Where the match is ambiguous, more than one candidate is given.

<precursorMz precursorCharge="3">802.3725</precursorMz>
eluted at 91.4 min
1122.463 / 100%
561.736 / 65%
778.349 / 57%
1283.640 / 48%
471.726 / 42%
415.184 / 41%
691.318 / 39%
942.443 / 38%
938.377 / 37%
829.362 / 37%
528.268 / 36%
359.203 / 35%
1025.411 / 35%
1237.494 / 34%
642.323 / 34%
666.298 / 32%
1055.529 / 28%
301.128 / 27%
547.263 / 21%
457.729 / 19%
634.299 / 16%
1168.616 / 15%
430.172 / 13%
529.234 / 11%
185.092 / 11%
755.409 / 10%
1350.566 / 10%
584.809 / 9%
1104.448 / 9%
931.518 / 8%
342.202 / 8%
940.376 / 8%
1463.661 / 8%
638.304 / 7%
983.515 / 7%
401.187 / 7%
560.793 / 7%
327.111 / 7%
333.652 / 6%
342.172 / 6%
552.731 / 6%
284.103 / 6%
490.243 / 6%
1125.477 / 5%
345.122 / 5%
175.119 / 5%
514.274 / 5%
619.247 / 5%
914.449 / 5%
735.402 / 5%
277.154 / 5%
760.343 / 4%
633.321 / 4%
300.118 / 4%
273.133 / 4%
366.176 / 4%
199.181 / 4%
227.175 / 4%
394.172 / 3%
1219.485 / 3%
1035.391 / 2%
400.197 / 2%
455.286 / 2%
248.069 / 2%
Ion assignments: 175.119 = y1, 359.203 = y3, 490.243 = y4, 547.263 = y5, 634.299 = y6, 691.318 = y7, 778.349 = y8, 938.377 = y9, 1025.411 = y10, 1122.463 = y11, 561.736 = y11^2+, 1237.494 = y12, 619.247 = y12^2+, 1350.566 = y13, 1463.661 = y14, 301.128 = b2, 430.172 = b3, 529.234 = b4, 666.298 = b5, 333.652 = b5^2+, 829.362 = b6, 415.184 = b6^2+, 942.443 = b7, 471.726 = b7^2+, 1055.529 = b8, 528.268 = b8^2+, 1168.616 = b9, 584.809 = b9^2+, 1283.640 = b10, 642.323 = b10^2+, 760.343 = y8-H2O, 1104.448 = y11-H2O, 552.731 = y11-H2O^2+, 1219.485 = y12-H2O, 633.321 = b10-H2O^2+, 273.133 = a2, 638.304 = a5, 914.449 = a7, 185.092 = PS internal, 199.181 = IL-CO internal, 227.175 = IL internal, 248.069 = SC[Carbamidomethyl] internal, 277.154 = YI internal, 300.118 = DPS internal, 327.111 = PSC[Carbamidomethyl]-H2O internal, 342.202 = LLD internal, 345.122 = PSC[Carbamidomethyl] internal, 366.176 = HEV internal, 400.197 = VHY internal, 455.286 = ILLD internal
Suggested sequence: YHEVHYILLDPSC[Carbamidomethyl]SGSGMPSR
Estimated confidence: 99%
Next best: -
Theoretical neutral mass: 2404.0940 Da | Mass error: +0.7 ppm | Explained intensity: 91% | Backbone bonds with an ion: 18 of 20 | From protein: 28S rRNA (cytosine-C(5))-methyltransferase (NSUN5, Q96P11) | Location: 296-316 | Stretches of unproven order: Y1-H2, P19-S20

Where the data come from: Source species: Homo sapiens. The sample: strain: K562; treatment: none (nuclear proteome); extract: nuclear extract, FASP digest; method: label-free, SAX fractionation; fraction: SAX pH 5. Protease used: trypsin. Method used for fragmentation: HCD.